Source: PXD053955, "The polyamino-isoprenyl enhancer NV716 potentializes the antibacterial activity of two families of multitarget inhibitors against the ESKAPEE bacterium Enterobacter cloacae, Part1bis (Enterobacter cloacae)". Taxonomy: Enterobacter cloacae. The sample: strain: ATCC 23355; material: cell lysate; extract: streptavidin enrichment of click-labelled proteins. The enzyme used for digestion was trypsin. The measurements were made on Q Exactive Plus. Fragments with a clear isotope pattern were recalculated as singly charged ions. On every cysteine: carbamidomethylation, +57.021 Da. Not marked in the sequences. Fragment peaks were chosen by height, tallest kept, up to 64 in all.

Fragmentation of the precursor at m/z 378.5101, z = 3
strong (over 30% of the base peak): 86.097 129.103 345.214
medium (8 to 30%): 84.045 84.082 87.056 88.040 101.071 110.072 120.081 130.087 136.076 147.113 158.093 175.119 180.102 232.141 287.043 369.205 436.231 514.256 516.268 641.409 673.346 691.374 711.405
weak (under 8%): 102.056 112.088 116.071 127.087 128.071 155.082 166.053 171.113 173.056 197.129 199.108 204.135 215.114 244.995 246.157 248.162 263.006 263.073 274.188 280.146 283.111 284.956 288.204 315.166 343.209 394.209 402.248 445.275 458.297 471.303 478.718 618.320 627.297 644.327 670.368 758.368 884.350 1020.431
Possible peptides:
1. IM[Oxidation]DNQFHGR: 0.99
Modifications: oxidation on M2; Theoretical neutral mass: 1132.5084 Da; Mass error: +0.1 ppm; Intensity explained: 44%; Bond coverage: 7 of 8; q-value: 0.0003
Marked peaks: imm(Q-NH3) (84.045) | imm(L/I) (86.097) | imm(N) (87.056) | imm(D) (88.040) | imm(Q) (101.071) | imm(H) (110.072) | imm(R-NH3) (112.088) | imm(F) (120.081) | y1-NH3+ (158.093) | y1+ (175.119) | b2-CH4SO+ (197.129) | y2-NH3+ (215.114) | y2+ (232.141) | y3+ (369.205) | y4+ (516.268) | y5-NH3+ (627.297) | y5+ (644.327) | y6+ (758.368) | y8+ (1020.431)